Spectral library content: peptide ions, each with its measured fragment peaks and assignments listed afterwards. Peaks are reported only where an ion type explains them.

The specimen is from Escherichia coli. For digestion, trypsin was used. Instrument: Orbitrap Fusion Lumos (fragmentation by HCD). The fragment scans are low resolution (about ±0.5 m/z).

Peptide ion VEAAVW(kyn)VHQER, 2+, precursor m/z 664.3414
175.2 (100%) "y_1"
201.2 (65%) "a_2"
229.2 (61%) "b_2"
272.2 (23%) "a_3"
300.2 (58%) "b_3"
371.2 (34%) "b_4"
432.3 (23%) "y_3"
569.3 (55%) "y_4"
570.3 (23%) "y_4 isotope"
655.5 (25%) "precursor-18(2+)"
668.3 (46%) "y_5"
669.3 (26%) "y_5 isotope"
841.3 (23%) "y_6-17"
858.4 (70%) "y_6"
859.4 (40%) "y_6 isotope"
957.5 (26%) "y_7"
1028.5 (28%) "y_8"
1099.5 (37%) "y_9"
1100.5 (22%) "y_9 isotope"
Match confidence: 90%